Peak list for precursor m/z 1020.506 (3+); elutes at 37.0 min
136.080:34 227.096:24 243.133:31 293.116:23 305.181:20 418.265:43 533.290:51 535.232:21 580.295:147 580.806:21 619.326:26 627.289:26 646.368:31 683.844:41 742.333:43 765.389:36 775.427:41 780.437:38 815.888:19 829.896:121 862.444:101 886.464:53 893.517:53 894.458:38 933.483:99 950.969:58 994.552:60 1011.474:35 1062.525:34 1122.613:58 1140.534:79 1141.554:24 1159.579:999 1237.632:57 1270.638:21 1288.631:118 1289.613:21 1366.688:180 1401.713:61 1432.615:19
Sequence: IITDLSHITQDEYELEPEASELDLGTK
Estimated confidence: 0.99
Chemical formula: C133H211N31O51
Calculated mass: 3058.4870 Da
Bonds covered: 18 of 26
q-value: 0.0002
From protein: Synaptopodin 2-like protein (myoz1a, A0A8C4EC90)
Species: Dicentrarchus labrax
Measured neutral mass: 3058.496 Da
Residues the ladder does not order: I1-H7, G25-K27
What each peak is: y11 1159.58, b12 1366.69, y11++ 580.30, b14++ 829.90, y12 1288.63, y8 862.44, y9 933.48, y20++ 1140.53, y13 1401.71, b9 994.55, b10 1122.61, b16++ 950.97, b11 1237.63, b8 893.52, y5 533.29, y4 418.27, b12++ 683.84, y7 775.43, b7 780.44, b13++ 765.39, y10 1062.53, internal EL 243.13, y6 646.37, b11++ 619.33, y11-H2O 1141.55, y12-H2O 1270.64, y3 305.18

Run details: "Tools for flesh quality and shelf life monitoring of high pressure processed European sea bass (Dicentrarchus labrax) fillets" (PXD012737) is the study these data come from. Species sampled: Dicentrarchus labrax. The enzyme used for digestion was trypsin. The measurements were made on TripleTOF 5600.